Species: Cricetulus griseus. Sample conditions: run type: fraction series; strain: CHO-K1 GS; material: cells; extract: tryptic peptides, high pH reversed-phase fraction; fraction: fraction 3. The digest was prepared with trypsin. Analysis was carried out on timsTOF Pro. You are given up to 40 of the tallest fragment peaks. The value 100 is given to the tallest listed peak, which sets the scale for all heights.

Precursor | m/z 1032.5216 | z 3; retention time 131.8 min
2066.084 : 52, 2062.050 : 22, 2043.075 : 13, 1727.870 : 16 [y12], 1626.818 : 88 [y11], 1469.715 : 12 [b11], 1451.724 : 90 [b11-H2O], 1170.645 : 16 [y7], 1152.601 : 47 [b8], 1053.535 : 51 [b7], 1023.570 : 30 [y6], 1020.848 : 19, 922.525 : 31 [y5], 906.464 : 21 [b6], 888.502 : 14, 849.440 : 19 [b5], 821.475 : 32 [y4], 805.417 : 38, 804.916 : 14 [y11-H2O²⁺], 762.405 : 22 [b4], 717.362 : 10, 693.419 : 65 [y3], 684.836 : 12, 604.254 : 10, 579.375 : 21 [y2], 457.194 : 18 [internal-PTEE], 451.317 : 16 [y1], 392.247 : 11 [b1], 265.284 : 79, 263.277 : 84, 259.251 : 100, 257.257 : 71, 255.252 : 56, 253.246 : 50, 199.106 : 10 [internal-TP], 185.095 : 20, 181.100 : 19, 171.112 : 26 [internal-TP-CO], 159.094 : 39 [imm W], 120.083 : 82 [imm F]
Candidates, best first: {"[TMTpro]-SPSWSGFVDTTPTEEFTTQNQK[TMTpro]": "99%"}
Mods: a TMTpro tag on the N-terminus and a TMTpro tag on K22 | Elemental formula: C125[13C]14H209N29[15N]4O46 | Monoisotopic mass: 3094.5381 Da | Error: +1.6 ppm | Share of listed intensity explained: 54% | Backbone bonds with an ion: 15 of 21 | Measured neutral mass: 3094.543 Da | Order not fixed by the main ion series: P2-W4, D9-T10, P12-E15